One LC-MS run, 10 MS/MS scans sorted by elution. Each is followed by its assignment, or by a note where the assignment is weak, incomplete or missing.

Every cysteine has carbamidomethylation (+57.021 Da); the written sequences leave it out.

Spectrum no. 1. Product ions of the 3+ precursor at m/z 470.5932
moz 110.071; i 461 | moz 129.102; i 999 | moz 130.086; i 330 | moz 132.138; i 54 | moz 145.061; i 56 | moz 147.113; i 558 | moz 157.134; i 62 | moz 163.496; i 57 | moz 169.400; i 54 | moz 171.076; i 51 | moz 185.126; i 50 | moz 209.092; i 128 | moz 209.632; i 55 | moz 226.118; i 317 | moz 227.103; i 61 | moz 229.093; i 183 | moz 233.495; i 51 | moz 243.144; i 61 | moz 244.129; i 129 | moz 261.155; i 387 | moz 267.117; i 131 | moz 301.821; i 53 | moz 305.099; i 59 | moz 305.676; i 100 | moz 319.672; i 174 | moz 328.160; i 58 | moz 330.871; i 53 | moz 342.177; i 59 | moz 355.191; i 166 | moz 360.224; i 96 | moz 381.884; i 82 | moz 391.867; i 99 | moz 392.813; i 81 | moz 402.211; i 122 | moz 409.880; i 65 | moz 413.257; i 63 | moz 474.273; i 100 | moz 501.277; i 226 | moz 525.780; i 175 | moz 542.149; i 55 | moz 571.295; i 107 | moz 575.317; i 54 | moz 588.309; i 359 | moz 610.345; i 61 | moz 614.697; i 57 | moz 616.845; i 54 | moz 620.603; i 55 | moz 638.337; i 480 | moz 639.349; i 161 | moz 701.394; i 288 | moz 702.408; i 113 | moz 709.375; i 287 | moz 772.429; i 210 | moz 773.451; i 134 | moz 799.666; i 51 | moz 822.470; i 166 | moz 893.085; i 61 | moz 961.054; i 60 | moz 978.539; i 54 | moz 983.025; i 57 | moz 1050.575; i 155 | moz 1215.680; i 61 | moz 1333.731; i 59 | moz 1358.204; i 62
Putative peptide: GSTRVHALNNVNK, probability 0.99
Molecular formula: C58H100N22O19; Calculated mass: 1408.7535 Da; Mass error: +3.0 ppm; Neutral mass: 1408.758 Da
Ion assignments:
y1-H2O: 129.102
y1: 147.113
b6: 638.337
immonium H: 110.071
y2: 261.155
y5: 588.309
y1-NH3: 130.086
y6: 701.394
b7: 709.375
b5: 501.277
y7: 772.429
int(NN): 229.093
b10++: 525.780
b6++: 319.672
b7++: 355.191
b8: 822.470
y2-NH3: 244.129
b4: 402.211
y4: 474.273
y3: 360.224
a6: 610.345
y2-H2O: 243.144
int(LNN): 342.177
int(NNV): 328.160
b2: 145.061
b11++: 575.317

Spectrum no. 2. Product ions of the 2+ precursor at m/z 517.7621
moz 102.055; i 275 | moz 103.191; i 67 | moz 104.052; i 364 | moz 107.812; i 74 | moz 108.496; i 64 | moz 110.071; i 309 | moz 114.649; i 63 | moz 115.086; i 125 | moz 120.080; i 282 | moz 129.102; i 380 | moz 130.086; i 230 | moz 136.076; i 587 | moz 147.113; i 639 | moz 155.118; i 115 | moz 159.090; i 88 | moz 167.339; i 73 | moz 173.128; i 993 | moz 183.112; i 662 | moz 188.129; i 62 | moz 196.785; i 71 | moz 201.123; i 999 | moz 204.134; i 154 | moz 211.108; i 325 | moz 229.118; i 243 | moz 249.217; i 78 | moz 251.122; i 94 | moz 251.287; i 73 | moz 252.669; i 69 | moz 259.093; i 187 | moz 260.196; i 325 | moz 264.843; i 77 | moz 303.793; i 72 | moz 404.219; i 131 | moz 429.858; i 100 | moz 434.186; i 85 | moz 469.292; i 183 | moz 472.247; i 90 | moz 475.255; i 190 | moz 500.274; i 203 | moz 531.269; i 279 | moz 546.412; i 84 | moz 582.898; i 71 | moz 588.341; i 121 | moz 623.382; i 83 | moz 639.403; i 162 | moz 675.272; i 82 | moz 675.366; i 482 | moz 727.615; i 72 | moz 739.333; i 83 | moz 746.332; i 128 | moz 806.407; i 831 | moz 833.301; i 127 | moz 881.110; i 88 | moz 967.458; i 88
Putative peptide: [+42.0106]-SVMSLAEAGK, probability 0.99
Molecular formula: C43H75N11O16S; Calculated mass: 1033.5114 Da; Mass error: -1.7 ppm; Neutral mass: 1033.510 Da
Ion assignments:
a2: 201.123
y8: 806.407
y1: 147.113
y7: 675.366
y1-H2O: 129.102
immonium M: 104.052
b2-H2O: 211.108
a1: 102.055
b2: 229.118
y1-NH3: 130.086
y5: 475.255
y2: 204.134
y4: 404.219
y6: 588.341

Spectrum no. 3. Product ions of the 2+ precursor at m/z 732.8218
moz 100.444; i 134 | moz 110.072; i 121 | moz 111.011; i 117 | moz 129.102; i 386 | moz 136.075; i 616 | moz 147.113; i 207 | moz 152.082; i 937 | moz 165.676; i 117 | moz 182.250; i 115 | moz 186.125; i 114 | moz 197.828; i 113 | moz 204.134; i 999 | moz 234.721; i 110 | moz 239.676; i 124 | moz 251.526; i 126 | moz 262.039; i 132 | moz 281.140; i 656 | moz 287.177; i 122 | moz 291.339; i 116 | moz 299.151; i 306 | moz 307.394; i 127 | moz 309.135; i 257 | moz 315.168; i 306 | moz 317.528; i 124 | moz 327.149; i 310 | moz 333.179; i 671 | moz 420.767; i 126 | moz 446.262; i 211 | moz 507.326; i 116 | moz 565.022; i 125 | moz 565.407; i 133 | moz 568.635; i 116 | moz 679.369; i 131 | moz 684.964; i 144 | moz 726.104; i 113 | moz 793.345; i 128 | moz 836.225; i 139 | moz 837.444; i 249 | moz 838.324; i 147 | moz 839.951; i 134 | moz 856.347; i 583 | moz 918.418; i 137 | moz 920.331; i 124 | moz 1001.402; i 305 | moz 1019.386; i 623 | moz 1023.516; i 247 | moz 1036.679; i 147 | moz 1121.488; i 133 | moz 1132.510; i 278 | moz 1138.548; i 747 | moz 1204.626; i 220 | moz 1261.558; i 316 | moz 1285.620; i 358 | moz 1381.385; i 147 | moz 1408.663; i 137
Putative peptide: [+42.0106]-HFDADGNGYIEGK, probability 0.90
Molecular formula: C64H89N17O23; Calculated mass: 1463.6317 Da; Mass error: -1.8 ppm; Neutral mass: 1463.629 Da
Ion assignments:
y2: 204.134
a1: 152.082
y3: 333.179
b9: 1019.386
immonium Y: 136.075
y1-H2O: 129.102
b2: 327.149
y3-H2O: 315.168
a2: 299.151
b2-H2O: 309.135
y4: 446.262
y1: 147.113
immonium H: 110.072
y2-H2O: 186.125

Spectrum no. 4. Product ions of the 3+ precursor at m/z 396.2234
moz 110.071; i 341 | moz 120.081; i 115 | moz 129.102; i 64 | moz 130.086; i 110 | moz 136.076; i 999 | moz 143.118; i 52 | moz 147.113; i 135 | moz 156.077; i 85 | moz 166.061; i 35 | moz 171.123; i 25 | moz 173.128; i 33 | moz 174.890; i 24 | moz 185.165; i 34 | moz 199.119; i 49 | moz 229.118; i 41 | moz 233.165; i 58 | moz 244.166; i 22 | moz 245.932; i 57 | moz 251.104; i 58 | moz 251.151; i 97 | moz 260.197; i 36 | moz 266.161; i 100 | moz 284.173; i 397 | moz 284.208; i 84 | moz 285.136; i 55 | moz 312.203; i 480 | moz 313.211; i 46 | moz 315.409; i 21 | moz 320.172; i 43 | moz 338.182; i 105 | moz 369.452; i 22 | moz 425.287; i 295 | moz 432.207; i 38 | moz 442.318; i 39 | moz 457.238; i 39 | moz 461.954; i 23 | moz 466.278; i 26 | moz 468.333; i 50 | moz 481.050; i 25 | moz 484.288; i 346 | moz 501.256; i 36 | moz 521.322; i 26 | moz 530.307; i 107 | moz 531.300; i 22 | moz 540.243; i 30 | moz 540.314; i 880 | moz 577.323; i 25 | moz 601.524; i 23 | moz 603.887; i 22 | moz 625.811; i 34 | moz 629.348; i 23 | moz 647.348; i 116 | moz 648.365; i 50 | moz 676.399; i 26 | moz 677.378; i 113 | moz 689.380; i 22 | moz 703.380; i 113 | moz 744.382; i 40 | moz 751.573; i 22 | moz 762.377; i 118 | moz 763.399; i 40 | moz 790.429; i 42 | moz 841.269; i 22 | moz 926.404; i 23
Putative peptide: [+42.0106]-RLLDYSLHK, probability 0.99
Molecular formula: C54H87N15O15; Calculated mass: 1185.6506 Da; Mass error: -1.9 ppm; Neutral mass: 1185.648 Da
Ion assignments:
immonium Y: 136.076
b4: 540.314
b2: 312.203
y2: 284.173
y4: 484.288
immonium H: 110.071
b3: 425.287
y1: 147.113
y6: 762.377
y5: 647.348
b5: 703.380
y1-NH3: 130.086
int(SLH): 338.182
y2-H2O: 266.161
int(LH): 251.151
a2: 284.208
y1-H2O: 129.102
int(YS): 251.104
b1: 199.119
int(SLH-H2O): 320.172
int(LD): 229.118
y4-H2O: 466.278
a1: 171.123

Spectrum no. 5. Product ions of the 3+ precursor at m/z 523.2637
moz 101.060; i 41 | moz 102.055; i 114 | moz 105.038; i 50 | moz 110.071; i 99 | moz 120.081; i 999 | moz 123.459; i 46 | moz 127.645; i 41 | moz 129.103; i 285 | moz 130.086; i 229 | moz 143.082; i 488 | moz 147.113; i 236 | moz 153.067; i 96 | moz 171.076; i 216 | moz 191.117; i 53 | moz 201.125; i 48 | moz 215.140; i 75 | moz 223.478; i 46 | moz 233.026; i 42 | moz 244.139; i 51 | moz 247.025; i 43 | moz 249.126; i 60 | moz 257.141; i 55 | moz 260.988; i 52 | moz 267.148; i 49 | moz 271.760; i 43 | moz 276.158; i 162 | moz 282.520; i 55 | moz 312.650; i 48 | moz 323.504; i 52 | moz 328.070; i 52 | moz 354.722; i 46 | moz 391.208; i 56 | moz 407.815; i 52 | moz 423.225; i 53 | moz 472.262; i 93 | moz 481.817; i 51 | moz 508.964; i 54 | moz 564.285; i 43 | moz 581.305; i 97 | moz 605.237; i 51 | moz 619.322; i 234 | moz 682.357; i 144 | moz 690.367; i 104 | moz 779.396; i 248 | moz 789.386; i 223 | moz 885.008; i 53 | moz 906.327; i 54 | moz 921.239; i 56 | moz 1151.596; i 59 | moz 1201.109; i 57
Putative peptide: [+42.0106]-GAFSRLDPTGTFEK, probability 0.90
Molecular formula: C70H106N18O23; Calculated mass: 1566.7678 Da; Mass error: +0.9 ppm; Neutral mass: 1566.769 Da
Ion assignments:
immonium F: 120.081
a2: 143.082
y1-H2O: 129.103
y7: 779.396
y1: 147.113
y1-NH3: 130.086
b7: 789.386
b2: 171.076
y2: 276.158
immonium E: 102.055
b2-H2O: 153.067
int(TF): 249.126
int(FSR): 391.208
y3: 423.225
int(SR): 244.139
b11-H2O++: 564.285

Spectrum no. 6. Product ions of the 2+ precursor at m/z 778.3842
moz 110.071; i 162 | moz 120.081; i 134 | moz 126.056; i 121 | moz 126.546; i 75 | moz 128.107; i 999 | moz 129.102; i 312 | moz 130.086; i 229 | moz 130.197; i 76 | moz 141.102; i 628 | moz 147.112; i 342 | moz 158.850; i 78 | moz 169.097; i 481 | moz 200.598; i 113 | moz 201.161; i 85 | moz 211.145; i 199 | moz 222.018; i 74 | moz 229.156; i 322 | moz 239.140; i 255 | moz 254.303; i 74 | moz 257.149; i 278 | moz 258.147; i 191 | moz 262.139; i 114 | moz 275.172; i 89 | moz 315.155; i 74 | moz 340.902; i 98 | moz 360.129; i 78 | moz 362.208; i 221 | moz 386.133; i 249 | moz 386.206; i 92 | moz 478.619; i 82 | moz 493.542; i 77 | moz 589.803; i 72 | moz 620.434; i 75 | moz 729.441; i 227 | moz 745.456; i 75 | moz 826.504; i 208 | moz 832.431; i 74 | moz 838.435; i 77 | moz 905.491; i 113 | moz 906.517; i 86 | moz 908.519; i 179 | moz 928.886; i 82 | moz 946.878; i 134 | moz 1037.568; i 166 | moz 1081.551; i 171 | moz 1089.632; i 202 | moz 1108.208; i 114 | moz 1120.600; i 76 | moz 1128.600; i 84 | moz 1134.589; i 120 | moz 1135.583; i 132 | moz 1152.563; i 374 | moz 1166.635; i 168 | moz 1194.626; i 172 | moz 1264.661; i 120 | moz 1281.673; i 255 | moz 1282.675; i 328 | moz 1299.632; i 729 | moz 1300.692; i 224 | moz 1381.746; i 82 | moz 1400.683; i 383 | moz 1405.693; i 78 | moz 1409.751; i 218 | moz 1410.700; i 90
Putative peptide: [+42.0106]-LTFDEYRNISQK, probability 0.90
Molecular formula: C69H106N18O23; Calculated mass: 1554.7678 Da; Mass error: -9.0 ppm; Neutral mass: 1554.754 Da
Ion assignments:
a1: 128.107
y10: 1299.632
y11: 1400.683
y9: 1152.563
y1: 147.112
a2: 229.156
y1-H2O: 129.102
b2: 257.149
b2-H2O: 239.140
y1-NH3: 130.086
y3: 362.208
y2-NH3: 258.147
immonium F: 120.081
b3-H2O: 386.206
y2: 275.172

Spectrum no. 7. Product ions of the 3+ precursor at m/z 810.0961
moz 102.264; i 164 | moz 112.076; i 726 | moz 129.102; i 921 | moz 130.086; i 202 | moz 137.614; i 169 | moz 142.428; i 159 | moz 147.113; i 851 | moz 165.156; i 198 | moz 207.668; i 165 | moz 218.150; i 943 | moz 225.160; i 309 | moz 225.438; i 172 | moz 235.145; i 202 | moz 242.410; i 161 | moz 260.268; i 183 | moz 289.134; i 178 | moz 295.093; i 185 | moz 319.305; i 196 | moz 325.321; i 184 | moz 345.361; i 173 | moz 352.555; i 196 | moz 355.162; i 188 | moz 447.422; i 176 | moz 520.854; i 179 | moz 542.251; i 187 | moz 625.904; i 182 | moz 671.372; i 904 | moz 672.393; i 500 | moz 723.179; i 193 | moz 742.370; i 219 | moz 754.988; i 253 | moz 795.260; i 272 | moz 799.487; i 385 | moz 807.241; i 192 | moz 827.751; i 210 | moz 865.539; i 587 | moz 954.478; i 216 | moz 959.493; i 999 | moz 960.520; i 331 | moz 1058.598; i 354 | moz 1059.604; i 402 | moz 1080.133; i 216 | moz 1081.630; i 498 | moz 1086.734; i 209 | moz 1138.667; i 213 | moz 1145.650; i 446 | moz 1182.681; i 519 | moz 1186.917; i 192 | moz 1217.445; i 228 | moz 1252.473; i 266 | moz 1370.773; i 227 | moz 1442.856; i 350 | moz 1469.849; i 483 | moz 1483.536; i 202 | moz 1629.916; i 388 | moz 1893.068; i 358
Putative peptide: [+42.0106]-PLETRLISETTSVCKPEQVAK, probability 0.60
Neutral mass: 2427.266 Da
Ion assignments:
y8: 959.493
y2: 218.150
y1-H2O: 129.102
y6: 671.372
y1: 147.113
a1: 112.076
a2: 225.160
y1-NH3: 130.086
b2-H2O: 235.145
int(PEQ): 355.162

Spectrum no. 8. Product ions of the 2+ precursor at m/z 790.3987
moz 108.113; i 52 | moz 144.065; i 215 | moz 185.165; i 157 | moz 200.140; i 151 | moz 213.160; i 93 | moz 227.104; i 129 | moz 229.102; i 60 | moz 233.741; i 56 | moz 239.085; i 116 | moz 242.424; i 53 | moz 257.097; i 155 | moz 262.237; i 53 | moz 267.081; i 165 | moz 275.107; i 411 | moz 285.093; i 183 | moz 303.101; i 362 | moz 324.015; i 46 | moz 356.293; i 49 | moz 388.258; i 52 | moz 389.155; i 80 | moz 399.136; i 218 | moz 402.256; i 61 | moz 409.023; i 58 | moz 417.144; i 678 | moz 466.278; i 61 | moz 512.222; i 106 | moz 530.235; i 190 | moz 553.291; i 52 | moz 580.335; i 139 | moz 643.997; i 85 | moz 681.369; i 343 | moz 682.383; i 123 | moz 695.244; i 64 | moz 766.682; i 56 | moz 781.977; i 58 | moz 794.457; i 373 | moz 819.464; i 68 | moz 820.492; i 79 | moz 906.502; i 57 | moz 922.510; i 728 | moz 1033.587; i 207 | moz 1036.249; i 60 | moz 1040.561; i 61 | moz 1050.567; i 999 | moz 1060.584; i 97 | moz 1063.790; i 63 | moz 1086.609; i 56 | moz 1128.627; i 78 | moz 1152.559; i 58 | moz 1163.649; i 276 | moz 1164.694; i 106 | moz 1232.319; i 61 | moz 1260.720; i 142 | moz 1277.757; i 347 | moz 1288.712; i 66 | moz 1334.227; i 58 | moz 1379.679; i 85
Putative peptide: [+42.0106]-EMNIQQLTNYRK, probability 0.99
Molecular formula: C67H110N20O22S; Calculated mass: 1578.7824 Da; Mass error: +0.3 ppm; Neutral mass: 1578.783 Da
Ion assignments:
y8: 1050.567
y7: 922.510
b3: 417.144
a2: 275.107
y6: 794.457
b2: 303.101
y5: 681.369
y9: 1163.649
b3-H2O: 399.136
a1: 144.065
b4: 530.235
b2-H2O: 285.093
b4-H2O: 512.222
a3: 389.155
y3: 466.278

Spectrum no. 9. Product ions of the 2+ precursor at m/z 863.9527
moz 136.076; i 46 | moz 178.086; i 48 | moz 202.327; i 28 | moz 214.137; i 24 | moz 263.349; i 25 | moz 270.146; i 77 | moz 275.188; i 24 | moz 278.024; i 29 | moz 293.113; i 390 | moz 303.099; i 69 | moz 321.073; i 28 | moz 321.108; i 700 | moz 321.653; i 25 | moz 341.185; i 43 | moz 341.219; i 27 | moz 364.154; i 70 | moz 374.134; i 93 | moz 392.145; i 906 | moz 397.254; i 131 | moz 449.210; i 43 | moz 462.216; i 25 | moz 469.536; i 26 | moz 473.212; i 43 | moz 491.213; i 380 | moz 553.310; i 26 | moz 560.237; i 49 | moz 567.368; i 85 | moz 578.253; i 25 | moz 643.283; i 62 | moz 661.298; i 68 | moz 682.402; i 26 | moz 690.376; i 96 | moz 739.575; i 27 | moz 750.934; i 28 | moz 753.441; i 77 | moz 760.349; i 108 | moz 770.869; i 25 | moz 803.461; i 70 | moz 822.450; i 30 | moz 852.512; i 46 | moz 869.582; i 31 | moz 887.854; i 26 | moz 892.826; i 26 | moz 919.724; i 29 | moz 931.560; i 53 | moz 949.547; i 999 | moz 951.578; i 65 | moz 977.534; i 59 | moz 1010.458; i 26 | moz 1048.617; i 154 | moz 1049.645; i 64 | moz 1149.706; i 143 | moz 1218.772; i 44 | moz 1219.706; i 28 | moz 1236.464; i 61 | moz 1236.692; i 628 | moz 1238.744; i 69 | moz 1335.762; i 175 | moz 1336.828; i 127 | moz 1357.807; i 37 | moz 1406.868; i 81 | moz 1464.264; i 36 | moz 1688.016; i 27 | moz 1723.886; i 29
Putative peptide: [+42.0106]-DYAVSTVPVADGLHLK, probability 0.99
Molecular formula: C78H123N19O25; Calculated mass: 1725.8938 Da; Mass error: -1.7 ppm; Neutral mass: 1725.891 Da
Ion assignments:
y9: 949.547
b3: 392.145
b2: 321.108
y12: 1236.692
a2: 293.113
b4: 491.213
y13: 1335.762
y10: 1048.617
y3: 397.254
b7-H2O: 760.349
b3-H2O: 374.134
a3: 364.154
b2-H2O: 303.099
b5-H2O: 560.237
immonium Y: 136.076

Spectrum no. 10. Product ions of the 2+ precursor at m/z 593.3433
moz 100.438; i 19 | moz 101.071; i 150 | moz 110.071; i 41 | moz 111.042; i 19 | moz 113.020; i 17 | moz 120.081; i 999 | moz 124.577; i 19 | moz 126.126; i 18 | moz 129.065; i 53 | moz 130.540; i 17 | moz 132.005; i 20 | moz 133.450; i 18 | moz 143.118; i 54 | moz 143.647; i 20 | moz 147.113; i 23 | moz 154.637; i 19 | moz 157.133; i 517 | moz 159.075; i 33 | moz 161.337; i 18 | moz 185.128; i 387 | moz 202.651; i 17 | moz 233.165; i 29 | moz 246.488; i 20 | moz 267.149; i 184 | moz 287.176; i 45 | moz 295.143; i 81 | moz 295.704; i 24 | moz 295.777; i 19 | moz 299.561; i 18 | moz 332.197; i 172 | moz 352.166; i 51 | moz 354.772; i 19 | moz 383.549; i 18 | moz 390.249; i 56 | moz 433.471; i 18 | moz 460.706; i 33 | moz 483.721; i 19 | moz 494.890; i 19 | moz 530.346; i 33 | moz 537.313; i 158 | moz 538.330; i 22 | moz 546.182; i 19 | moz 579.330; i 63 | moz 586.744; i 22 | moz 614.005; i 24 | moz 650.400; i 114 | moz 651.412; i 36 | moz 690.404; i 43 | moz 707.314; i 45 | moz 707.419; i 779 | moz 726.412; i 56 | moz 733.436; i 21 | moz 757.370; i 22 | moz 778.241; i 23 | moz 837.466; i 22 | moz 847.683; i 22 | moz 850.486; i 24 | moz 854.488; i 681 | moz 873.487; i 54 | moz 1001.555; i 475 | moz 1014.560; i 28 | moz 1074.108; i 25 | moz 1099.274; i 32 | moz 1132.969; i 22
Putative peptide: ALFFGLFSRK, probability 0.99
Molecular formula: C59H88N14O12; Calculated mass: 1184.6706 Da; Mass error: +1.2 ppm; Neutral mass: 1184.672 Da
Ion assignments:
immonium F: 120.081
y6: 707.419
y7: 854.488
a2: 157.133
y8: 1001.555
b2: 185.128
int(FF-CO): 267.149
b3: 332.197
y4: 537.313
y5: 650.400
int(FF): 295.143
y3: 390.249
int(FFG): 352.166
y1: 147.113
y7-NH3: 837.466

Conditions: The biological material was derived from Homo sapiens. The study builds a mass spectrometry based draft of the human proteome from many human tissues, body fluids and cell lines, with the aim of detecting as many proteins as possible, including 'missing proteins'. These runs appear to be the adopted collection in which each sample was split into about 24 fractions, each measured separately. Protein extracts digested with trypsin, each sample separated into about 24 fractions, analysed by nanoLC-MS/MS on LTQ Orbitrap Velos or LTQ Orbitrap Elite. The digest was prepared with trypsin. MS/MS fragmentation: HCD.